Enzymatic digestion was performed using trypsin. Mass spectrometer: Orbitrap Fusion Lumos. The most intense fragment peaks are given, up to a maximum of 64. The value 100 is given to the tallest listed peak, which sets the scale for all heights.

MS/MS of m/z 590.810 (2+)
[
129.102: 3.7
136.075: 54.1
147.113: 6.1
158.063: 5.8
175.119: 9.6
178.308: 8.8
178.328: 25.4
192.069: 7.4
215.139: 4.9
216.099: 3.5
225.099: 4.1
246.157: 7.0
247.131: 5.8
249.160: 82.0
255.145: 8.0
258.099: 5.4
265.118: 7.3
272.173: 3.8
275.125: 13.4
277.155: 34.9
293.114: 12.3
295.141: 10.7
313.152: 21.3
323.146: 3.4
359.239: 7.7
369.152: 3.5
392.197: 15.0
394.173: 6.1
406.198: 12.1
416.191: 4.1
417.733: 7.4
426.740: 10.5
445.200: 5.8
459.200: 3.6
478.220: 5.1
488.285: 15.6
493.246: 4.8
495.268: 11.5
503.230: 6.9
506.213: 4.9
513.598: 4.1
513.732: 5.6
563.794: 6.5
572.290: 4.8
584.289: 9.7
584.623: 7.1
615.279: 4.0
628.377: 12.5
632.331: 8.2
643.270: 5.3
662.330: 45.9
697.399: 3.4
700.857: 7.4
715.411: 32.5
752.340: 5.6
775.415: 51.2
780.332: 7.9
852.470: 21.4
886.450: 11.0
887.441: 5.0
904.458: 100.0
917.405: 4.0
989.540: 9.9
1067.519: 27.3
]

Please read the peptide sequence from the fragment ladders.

Precursor record: m/z 590.810 | charge 2+ | neutral mass 1179.605 Da.

y ions: C-terminus first, starting mass water plus a proton (19.018):
y1 175.119: +156.101 = R
y2 246.157: +71.038 = A
y3 359.239: +113.082 = L/I
y4 488.285: +129.046 = E
y5 662.330: +174.045 = C(+71.04)
y6 775.415: +113.085 = L/I
y7 904.458: +129.043 = E
y8 1067.519: +163.061 = Y
How far from the last y ion to MH+? 113.09 = L/I

From a start of one proton (1.007), the b ions read from the N-terminal end:
b2 277.155: +276.148 = tentatively L/I + Y, order unknown
b3 406.198: +129.043 = E

The matched sequence, LYELC(+71.04)EIAR, has a theoretical mass of 1179.596 Da. The mass differences alone cannot distinguish L from I.

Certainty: 0.99
Peak annotations:
904.46	y7
249.16	a2
136.08	Imm-Y
775.42	y6
662.33	y5
277.16	b2
1067.52	y8
488.29	y4
293.11	int YE
406.20	b3
886.45	y7-H2O
175.12	y1
359.24	y3
265.12	int YE-CO
246.16	y2